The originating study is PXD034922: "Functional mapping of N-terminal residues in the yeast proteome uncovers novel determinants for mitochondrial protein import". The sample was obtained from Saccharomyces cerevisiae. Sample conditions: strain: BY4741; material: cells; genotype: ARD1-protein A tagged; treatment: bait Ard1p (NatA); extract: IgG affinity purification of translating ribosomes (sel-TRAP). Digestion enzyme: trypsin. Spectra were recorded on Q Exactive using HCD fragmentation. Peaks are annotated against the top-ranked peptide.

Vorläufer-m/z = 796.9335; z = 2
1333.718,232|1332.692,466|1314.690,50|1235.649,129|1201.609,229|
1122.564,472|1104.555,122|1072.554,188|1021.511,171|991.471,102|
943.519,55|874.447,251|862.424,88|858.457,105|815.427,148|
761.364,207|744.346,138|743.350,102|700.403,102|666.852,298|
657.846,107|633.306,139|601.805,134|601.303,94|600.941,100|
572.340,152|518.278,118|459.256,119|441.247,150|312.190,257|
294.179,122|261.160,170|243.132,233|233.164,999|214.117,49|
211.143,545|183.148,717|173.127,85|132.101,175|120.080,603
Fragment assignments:
ion	m/z
a2+	233.164
int. IP-CO	183.148
imm(F)	120.080
int. IP	211.143
y9+	1122.564
y11+	1332.692
b11++	666.852
int. PLT	312.190
y7+	874.447
y2-H2O+	243.132
y6+	761.364
y1+	132.101
y8+	1021.511
b2+	261.160
b5+	572.340
y5+	633.306
y6-NH3+	744.346
y10+	1235.649
y9-H2O+	1104.555
int. PLT-H2O	294.179
int. PLTF	459.256
y4+	518.278
b11-H2O++	657.846
y6-H2O+	743.350
int. PLTFLQ	700.403
b8-NH3+	943.519
b11-H2O+	1314.690
Likeliest peptide: FIPLTFLQDKEEL
Estimated confidence: 99%
Competing matches: none
Molecular formula: C76H117N15O22
Backbone bonds with an ion: 10 of 12
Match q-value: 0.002
From protein: N-terminal acetyltransferase A complex subunit NAT1 (NAT1, P12945)
Position in protein: 313-325
Measured neutral mass: 1591.852 Da
Termini: one end was not made by the enzyme
Residues the ladder does not order: F1-I2, K10-E11